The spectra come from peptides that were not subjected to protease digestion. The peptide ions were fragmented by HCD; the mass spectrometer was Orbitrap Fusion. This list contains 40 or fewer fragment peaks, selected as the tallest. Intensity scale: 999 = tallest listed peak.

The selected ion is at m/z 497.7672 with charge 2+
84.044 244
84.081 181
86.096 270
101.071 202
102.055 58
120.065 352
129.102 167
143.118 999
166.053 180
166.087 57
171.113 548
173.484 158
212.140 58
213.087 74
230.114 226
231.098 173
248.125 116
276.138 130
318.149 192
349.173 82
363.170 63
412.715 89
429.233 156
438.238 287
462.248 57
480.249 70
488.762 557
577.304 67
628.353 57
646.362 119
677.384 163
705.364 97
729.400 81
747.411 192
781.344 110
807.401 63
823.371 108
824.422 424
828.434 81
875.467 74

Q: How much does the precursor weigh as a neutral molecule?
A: 993.520 Da, the result of (m/z minus 1.00728) times 2.

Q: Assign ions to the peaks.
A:
immonium Q-NH3	84.04
immonium K-NH3	84.08
immonium L/I	86.10
immonium Q	101.07
y1-H2O	102.06
y1	120.07
a2	143.12
b2	171.11
y2-H2O	230.11
y2-NH3	231.10
y2	248.13
internal M[+15.9949]K	276.14
b3	318.15
y3	349.17
internal M[+15.9949]KS	363.17
y7++	412.72
b8-H2O++	429.23
b8++	438.24
p-H2O++	488.76
b6-H2O	628.35
b6	646.36
y6	677.38
b7-H2O	729.40
b7	747.41
y7-NH3	807.40
y7	824.42
b8	875.47

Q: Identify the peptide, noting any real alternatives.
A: AVM[+15.9949]KSLTQT [0.99]

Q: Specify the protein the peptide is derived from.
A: Deoxynucleotidyltransferase terminal-interacting protein 2 (DNTTIP2, Q5QJE6), residues 358 to 366.

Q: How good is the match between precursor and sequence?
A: Computed m/z 497.7655, giving +3.4 ppm error.